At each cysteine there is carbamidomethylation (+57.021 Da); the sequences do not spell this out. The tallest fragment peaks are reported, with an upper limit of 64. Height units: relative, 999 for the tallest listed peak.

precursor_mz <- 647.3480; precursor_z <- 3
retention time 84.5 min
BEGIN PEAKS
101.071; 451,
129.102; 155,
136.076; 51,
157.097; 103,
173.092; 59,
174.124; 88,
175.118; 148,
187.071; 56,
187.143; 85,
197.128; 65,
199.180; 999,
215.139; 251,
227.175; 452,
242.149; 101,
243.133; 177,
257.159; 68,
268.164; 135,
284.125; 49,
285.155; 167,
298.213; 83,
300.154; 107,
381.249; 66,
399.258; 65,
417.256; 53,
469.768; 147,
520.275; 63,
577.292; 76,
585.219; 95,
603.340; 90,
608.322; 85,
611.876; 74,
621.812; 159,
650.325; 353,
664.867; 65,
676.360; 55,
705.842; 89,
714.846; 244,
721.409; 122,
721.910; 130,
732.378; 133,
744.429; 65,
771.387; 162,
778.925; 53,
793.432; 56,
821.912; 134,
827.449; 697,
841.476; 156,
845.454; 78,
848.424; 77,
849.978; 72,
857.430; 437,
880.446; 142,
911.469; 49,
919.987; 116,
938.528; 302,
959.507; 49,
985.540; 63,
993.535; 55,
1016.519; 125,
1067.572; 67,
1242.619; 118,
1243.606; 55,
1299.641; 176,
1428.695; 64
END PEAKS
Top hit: LIATLEGPEGNIEWNKR, probability 65%; else LIATLEGPEGNLEWNKR, probability 30%
These differ only by I and L, which have the same mass.
Neutral mass: 1939.022 Da
Annotation (first sequence): 175.12 is y1; 417.26 is y3; 603.34 is y4; 732.38 is y5; 845.45 is y6; 959.51 is y7; 1016.52 is y8; 1242.62 is y10; 621.81 is y10^2; 1299.64 is y11; 650.33 is y11^2; 1428.70 is y12; 714.85 is y12^2; 771.39 is y13^2; 821.91 is y14^2; 857.43 is y15^2; 227.18 is b2; 298.21 is b3; 399.26 is b4; 827.45 is y6-18; 705.84 is y12-18^2; 848.42 is y15-18^2; 381.25 is b4-18; 199.18 is a2; 173.09 is internal AT; 187.07 is internal EG; 187.14 is internal TL-28; 197.13 is internal TL-18; 215.14 is internal TL; 284.13 is internal EGP; 285.16 is internal GNI; 300.15 is internal LEG
Likely interfering peptide: EIIQVYKEPPGELGQLK (3+), giving 243.13 is b2; 744.43 is y7; 841.48 is y8; 938.53 is y9; 1067.57 is y10

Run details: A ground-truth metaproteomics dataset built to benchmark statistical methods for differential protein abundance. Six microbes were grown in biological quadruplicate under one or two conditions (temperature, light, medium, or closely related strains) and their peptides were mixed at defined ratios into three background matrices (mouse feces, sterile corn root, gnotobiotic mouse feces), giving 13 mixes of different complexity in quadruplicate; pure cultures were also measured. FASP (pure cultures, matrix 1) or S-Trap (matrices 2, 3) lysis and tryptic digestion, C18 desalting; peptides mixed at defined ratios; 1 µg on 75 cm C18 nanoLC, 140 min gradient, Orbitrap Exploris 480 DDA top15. The digesting enzyme was trypsin. Instrument used: Orbitrap Exploris 480. Fragmentation used: HCD.